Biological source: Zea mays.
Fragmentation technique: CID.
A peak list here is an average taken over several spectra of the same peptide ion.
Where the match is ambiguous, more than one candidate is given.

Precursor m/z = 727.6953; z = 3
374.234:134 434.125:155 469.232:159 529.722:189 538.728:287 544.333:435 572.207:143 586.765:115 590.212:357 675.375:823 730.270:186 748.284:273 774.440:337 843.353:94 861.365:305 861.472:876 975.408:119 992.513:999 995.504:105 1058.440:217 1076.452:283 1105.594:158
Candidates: {"SGC(cam)EGVSAINTIMSVMGINLK": "99%"}
Monoisotopic mass: 2180.0639 Da
Share of listed intensity explained: 87%
Order not fixed by the main ion series: S1-E4, G5-V6, S7-A8, G17-I18, N19-K21
Fragment ions: y3 at 374.234; y5 at 544.333; y6 at 675.375; y7 at 774.440; y8 at 861.472; y9 at 992.513; y10 at 1105.594; b4 at 434.125; b6 at 590.212; b8 at 748.284; b9 at 861.365; b10 at 975.408; b11 at 1076.452; b6-H2O at 572.207; b8-H2O at 730.270; b9-H2O at 843.353; b11-H2O at 1058.440